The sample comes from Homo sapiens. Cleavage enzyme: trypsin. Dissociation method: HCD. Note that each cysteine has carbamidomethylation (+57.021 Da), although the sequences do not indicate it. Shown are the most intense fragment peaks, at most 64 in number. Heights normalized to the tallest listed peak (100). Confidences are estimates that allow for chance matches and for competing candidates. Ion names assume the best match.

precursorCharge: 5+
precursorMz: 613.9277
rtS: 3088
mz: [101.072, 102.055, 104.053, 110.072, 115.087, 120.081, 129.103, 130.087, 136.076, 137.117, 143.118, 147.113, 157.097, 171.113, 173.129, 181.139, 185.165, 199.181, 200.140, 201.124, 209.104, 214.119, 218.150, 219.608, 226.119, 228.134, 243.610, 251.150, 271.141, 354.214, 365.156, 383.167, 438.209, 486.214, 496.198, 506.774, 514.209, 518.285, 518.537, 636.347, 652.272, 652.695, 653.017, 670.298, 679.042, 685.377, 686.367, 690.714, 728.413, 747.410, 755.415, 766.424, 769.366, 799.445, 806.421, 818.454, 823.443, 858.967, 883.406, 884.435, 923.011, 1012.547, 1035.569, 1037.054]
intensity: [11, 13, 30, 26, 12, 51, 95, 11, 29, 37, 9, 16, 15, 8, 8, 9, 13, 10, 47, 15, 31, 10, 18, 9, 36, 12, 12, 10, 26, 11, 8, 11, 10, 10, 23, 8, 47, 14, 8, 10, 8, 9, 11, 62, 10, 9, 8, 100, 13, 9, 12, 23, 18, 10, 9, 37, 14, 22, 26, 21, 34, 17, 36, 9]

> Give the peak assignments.
101.072: Imm-Q; 102.055: Imm-E; 104.053: Imm-M; 110.072: Imm-H; 120.081: Imm-F; 129.103: y(1)-H2O; 130.087: y(1)-NH3; 136.076: Imm-Y; 147.113: y(1); 157.097: int. VG; 200.140: y(2)-H2O; 201.124: y(2)-NH3; 209.104: b(2); 214.119: int. VN; 218.150: y(2); 226.119: int. PQ; 228.134: int. NL; 271.141: int. GVN; 354.214: int. PQK; 365.156: b(4)-H2O; 383.167: b(4); 486.214: a(5); 496.198: b(5)-H2O; 506.774: y(8)++; 514.209: b(5); 636.347: y(10)++; 670.298: b(7); 690.714: y(18)+++; 728.413: y(19)+++; 755.415: y(6); 766.424: y(12)++; 769.366: b(8); 799.445: y(21)+++; 818.454: y(22)+++; 823.443: y(14)++; 858.967: y(15)++; 883.406: b(9); 923.011: y(16)++; 1012.547: y(8); 1035.569: y(18)++

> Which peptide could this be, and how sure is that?
AHSSMVGVNLPQKAGGFLMKKELNYFAK
Certainty: very high, 99%
Other contenders: none found

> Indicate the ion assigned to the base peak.
The peak at m/z 690.714 is assigned to y(18)+++, which represents the last 18 residues (PQKAGGFLMKKELNYFAK), charge 3+.